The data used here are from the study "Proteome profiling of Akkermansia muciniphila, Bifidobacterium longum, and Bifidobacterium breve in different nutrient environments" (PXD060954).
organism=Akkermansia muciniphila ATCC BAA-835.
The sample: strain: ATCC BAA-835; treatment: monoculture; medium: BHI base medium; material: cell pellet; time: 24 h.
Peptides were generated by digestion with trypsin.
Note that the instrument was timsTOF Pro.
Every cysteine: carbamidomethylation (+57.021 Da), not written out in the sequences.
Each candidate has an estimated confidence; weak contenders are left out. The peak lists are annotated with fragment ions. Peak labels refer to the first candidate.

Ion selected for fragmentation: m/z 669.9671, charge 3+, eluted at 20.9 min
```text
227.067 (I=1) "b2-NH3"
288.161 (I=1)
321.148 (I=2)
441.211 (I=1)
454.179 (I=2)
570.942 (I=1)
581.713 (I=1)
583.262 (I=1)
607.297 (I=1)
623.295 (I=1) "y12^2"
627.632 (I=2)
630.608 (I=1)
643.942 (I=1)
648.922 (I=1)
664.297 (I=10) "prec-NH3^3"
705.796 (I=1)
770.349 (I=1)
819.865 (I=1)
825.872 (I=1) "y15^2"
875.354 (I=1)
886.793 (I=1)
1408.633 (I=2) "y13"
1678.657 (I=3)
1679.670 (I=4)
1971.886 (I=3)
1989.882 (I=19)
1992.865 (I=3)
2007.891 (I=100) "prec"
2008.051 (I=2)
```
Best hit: ENNLEYDFTQITVGAGAK with a calcium ion in place of two protons (+37.947 Da); the site is not settled, 40%